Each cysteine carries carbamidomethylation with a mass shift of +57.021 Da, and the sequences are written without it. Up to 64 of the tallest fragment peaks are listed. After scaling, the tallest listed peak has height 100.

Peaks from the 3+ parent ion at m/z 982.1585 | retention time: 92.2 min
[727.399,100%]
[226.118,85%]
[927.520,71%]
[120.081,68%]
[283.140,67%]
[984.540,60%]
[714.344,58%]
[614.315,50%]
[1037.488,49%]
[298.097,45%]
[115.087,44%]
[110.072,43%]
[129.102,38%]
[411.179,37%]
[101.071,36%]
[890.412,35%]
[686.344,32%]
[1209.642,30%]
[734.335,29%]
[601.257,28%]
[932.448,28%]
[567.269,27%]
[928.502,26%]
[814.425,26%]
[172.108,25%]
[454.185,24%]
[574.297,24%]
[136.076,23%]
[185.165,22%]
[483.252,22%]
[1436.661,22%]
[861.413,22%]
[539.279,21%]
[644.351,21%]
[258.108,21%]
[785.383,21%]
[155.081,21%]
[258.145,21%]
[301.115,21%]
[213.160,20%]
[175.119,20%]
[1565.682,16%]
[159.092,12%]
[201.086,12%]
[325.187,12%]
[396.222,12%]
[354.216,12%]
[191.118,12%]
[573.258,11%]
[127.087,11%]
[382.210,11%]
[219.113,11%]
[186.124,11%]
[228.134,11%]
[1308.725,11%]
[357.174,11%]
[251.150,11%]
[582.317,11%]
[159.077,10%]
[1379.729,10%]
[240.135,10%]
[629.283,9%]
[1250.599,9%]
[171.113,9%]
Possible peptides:
1. KEEQVISLGPQVAEGENVFGVCHIFAS, probability 99%
Modified residues: only the fixed ones
Matched intensity: 72%
Residues the ladder does not order: K1-E2, E3-V5, G15-E16, N17-V18, G20-V21, H23-S27
Labelled peaks: b_6 = 727.399; int(PQ) = 226.118; b_8 = 927.520; imm(F) = 120.081; int(GPQ) = 283.140; b_9 = 984.540; b_5 = 614.315; y_9 = 1037.488; int(CH) = 298.097; imm(H) = 110.072; int(CHI) = 411.179; imm(Q) = 101.071; y_8 = 890.412; b_11 = 1209.642; y_6 = 734.335; y_17++ = 932.448; b_7 = 814.425; int(GVCH) = 454.185; y_5 = 574.297; int(VI-CO) = 185.165; y_13 = 1436.661; int(EQ) = 258.108; int(GP) = 155.081; b_2 = 258.145; int(GEN) = 301.115; int(VI) = 213.160; y_14 = 1565.682; int(AE) = 201.086; int(PQV) = 325.187; int(LGPQ) = 396.222; int(FA-CO) = 191.118; int(GP-CO) = 127.087; int(GPQV) = 382.210; int(FA) = 219.113; int(QV) = 228.134; b_12 = 1308.725; int(EQV) = 357.174; int(HI) = 251.150; y_2-H2O = 159.077; b_13 = 1379.729; b_2-H2O = 240.135; y_11 = 1250.599; int(LG) = 171.113

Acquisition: Sample source (organism): Homo sapiens. Recorded for this sample: material: colon tissue; method: LC-MS/MS, Q Exactive HF. Fragmentation | HCD.